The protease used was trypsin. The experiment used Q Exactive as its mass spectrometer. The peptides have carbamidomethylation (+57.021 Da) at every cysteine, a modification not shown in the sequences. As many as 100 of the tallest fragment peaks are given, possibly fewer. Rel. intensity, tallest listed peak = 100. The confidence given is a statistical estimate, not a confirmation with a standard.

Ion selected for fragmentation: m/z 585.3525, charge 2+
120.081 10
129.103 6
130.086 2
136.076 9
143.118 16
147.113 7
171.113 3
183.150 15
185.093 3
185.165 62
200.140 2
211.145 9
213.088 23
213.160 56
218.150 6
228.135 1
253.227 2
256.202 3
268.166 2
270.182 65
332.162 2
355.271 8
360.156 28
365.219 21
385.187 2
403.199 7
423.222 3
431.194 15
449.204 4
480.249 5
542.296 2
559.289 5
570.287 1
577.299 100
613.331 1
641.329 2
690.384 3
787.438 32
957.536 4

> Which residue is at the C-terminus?
Residue: lysine (K).

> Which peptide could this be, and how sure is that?
VLGIPIPDFAK
Est. probability: 99%
Other possibilities: n/a

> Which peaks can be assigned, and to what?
{"120.081": "imm(F)", "129.103": "y(1)-H2O", "130.086": "y(1)-NH3", "143.118": "internal LG-CO", "147.113": "y(1)", "171.113": "internal LG", "183.150": "internal IP-CO", "185.093": "internal PD-CO", "185.165": "a(2)", "200.140": "y(2)-H2O", "211.145": "internal IP", "213.088": "internal PD", "213.160": "b(2)", "218.150": "y(2)", "268.166": "internal GIP", "270.182": "b(3)", "360.156": "internal PDF", "365.219": "y(3)", "423.222": "internal PIPD", "431.194": "internal PDFA", "480.249": "y(4)", "559.289": "y(5)-H2O", "577.299": "y(5)", "641.329": "internal PIPDFA", "690.384": "y(6)", "787.438": "y(7)", "957.536": "y(9)"}

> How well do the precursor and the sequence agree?
The m/z should be 585.3501 in theory, so the error is +4.1 ppm.

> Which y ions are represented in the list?
y1, y2, y3, y4, y5, y6, y7 and y9.